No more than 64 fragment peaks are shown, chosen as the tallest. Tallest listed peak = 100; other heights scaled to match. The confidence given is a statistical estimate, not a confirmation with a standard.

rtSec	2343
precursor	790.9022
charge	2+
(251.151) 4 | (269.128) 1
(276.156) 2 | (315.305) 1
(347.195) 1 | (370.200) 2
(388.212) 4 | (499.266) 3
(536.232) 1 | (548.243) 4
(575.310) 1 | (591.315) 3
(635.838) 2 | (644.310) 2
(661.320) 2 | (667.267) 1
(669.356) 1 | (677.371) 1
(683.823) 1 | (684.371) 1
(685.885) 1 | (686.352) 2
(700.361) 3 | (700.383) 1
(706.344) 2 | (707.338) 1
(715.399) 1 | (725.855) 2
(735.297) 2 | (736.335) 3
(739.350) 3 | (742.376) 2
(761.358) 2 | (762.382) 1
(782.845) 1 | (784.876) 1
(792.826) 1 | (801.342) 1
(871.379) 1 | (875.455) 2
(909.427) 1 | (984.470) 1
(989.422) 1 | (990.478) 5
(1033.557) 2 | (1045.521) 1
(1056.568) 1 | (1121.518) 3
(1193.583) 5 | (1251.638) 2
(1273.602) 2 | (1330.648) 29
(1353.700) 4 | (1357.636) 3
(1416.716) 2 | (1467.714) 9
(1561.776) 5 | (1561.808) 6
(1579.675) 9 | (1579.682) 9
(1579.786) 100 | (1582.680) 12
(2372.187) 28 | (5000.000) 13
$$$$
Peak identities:
1330.648 y11
1467.714 y12
990.478 b8
1193.583 y10
388.212 b3
548.243 b4
251.151 b2
1121.518 b9
591.315 y5
706.344 y6
370.200 b3-H2O
644.310 b11-H2O++
1033.557 y9
661.320 b5
725.855 y12-NH3++
875.455 b7
276.156 y2
347.195 y3
762.382 b6
Peptide: IHHC(+57.02)ITLDMLAEK
Conf.: 0.65
Not ruled out: IHHC(+57.02)ITIDMLAEK - 0.35
Measured neutral mass: 1579.790 Da

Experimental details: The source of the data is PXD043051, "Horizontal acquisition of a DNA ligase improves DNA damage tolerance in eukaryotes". Organism: Adineta vaga. Conditions of this sample: material: whole animal soluble protein extract. Proteolytic enzyme: trypsin. The spectra were recorded on timsTOF Pro.